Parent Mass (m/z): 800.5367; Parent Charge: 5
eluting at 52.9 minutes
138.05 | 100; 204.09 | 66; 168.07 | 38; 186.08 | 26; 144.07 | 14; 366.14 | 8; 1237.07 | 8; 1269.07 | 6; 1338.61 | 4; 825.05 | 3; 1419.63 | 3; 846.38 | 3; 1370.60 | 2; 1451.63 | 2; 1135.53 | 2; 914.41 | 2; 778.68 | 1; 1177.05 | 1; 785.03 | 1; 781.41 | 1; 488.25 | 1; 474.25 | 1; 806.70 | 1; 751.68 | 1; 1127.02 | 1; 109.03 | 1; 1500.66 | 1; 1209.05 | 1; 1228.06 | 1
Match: no confident match

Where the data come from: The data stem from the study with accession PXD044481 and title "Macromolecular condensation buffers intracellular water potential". This one is from Mus musculus. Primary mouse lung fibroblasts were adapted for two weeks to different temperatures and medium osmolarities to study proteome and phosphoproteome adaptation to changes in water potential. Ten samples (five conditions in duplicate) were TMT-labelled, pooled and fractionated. The sample: material: primary lung fibroblasts; tmt channels: control, hypoosmotic, hyperosmotic, low temperature, high temperature (duplicates) mixed in one run. Cleaved with trypsin. MS2 spectra: HCD, acquired on Q Exactive.